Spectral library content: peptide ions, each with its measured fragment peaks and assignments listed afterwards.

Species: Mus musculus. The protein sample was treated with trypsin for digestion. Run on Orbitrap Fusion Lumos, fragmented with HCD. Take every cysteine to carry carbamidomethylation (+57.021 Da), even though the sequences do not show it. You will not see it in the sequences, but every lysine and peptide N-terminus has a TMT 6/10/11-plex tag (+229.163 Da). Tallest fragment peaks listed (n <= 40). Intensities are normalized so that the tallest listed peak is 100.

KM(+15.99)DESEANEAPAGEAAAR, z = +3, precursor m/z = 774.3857
mz=175.119, int=13, ann=y(1)
mz=178.199, int=22
mz=178.205, int=28
mz=230.170, int=9, ann=whole tag
mz=280.220, int=12
mz=371.696, int=10, ann=y(8)++
mz=388.230, int=14, ann=y(4)
mz=393.250, int=27
mz=425.249, int=11, ann=b(3)++
mz=457.771, int=8
mz=551.811, int=13
mz=565.808, int=31
mz=574.294, int=14, ann=y(6)
mz=597.807, int=17, ann=b(6)++
mz=601.327, int=29
mz=633.326, int=11, ann=b(7)++
mz=645.331, int=18, ann=y(7)
mz=658.349, int=40
mz=690.347, int=18, ann=b(8)++
mz=708.872, int=16
mz=722.870, int=43
mz=742.384, int=99, ann=y(8)
mz=747.049, int=9
mz=747.378, int=21
mz=749.874, int=8
mz=753.054, int=100, ann=precursor-CH4SO+++
mz=754.869, int=25, ann=b(9)++
mz=758.389, int=23
mz=768.709, int=8, ann=precursor-NH3+++
mz=790.388, int=12, ann=b(10)++
mz=813.422, int=32, ann=y(9)
mz=942.465, int=12, ann=y(10)
mz=1050.014, int=11
mz=1050.513, int=23
mz=1056.507, int=16, ann=y(11)
mz=1127.542, int=25, ann=y(12)
mz=1130.612, int=8, ann=b(6)-CH4SO
mz=1343.618, int=12, ann=y(14)
mz=1472.663, int=14, ann=y(15)
mz=1515.768, int=9, ann=b(10)-CH4SO
Confidence: 99%